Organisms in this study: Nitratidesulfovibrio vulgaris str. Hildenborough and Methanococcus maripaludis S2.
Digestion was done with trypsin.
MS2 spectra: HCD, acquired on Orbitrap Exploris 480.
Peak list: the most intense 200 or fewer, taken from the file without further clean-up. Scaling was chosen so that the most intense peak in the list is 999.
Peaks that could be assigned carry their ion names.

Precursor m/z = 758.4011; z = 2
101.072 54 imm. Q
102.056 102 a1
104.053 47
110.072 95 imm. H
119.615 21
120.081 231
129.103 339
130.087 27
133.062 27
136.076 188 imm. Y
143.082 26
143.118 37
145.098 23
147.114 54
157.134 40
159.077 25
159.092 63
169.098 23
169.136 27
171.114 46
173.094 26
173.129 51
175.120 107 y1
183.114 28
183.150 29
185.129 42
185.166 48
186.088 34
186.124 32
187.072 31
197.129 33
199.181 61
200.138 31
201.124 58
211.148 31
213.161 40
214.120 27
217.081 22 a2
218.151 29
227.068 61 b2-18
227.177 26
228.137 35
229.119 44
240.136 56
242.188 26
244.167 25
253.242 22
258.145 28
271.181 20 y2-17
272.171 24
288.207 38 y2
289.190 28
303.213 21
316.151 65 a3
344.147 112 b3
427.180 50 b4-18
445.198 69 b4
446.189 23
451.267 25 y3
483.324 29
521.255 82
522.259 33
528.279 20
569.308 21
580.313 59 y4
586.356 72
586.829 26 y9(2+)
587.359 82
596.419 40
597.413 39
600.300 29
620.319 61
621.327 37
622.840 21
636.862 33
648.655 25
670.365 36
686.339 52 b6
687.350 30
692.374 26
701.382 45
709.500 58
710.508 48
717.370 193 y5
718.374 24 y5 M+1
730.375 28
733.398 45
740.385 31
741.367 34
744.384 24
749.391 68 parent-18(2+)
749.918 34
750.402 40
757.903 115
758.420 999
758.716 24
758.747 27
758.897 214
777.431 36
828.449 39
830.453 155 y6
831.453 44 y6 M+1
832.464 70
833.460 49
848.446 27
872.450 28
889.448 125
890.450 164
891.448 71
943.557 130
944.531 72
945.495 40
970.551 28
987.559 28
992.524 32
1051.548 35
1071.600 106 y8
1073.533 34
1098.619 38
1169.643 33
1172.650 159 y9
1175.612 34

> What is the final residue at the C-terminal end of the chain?
Arginine, i.e. R.

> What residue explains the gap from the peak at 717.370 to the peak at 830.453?
The gap comes to 113.083. The residue that fits is leucine or isoleucine (L/I), residue mass 113.084.

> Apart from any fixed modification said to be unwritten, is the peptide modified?
Yes, it carries acetylation on the N-terminus.

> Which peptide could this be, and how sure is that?
* [Acetyl]-SDVTQLIHEYLR, secure, 99%
Looks chimeric with: KAAVILISDGEANVGMDPVTAAK, charge 3, m/z 757.41; its peaks: 147.114 = y1 | 218.151 = y2 | 289.190 = y3 | 586.356 = y6 | 596.419 = b6 | 701.382 = y7 | 709.500 = b7 | 889.448 = y9